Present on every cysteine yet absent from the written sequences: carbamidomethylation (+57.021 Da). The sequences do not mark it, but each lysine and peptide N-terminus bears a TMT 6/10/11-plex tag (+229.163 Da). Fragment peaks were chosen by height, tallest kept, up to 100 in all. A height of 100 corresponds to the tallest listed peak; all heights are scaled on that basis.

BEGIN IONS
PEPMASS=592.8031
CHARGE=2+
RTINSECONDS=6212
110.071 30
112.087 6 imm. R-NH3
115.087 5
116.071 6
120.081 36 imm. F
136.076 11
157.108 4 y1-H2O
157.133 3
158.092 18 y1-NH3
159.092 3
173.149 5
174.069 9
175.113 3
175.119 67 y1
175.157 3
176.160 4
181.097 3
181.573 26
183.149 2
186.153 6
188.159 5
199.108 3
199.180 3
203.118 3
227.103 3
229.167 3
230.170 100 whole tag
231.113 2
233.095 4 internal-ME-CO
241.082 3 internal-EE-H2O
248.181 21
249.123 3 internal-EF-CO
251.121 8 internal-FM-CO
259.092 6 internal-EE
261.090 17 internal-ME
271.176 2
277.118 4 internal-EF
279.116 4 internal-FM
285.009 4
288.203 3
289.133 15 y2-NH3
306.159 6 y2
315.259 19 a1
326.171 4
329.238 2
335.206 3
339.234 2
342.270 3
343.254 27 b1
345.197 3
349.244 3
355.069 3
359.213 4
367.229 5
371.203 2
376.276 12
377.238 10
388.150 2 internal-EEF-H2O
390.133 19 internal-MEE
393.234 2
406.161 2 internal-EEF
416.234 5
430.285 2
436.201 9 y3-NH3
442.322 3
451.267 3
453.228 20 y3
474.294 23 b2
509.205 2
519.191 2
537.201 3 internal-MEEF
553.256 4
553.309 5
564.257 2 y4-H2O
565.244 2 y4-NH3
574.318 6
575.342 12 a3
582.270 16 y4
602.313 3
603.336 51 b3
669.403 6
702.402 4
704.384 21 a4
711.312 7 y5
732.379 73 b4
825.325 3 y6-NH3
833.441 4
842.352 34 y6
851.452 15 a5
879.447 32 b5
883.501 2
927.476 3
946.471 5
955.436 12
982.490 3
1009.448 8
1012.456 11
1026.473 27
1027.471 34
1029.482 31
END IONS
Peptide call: IMEEFMR (almost certain)
Elemental formula: C49[13C]4H86N11[15N]O14S2
Calculated monoisotopic mass: 1183.5932 Da
Precursor error: -1.3 ppm
Explained intensity: 63%
Cleavages seen: 6 of 6
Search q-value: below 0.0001
Organism: Mus musculus

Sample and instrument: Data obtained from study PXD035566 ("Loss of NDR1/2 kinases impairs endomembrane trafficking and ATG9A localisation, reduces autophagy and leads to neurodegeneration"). The analysed material came from Mus musculus. The sample: strain: C57BL/6J background; material: hippocampus; time: postnatal day 20; extract: total proteome (phospho-enrichment flow-through), high-pH reversed-phase fraction; tmt mix: 5 control and 5 Ndr1/2 double knockout hippocampi; fraction: high-pH fraction 4. Digestion was done with trypsin. Data were collected with HCD fragmentation on Orbitrap Eclipse.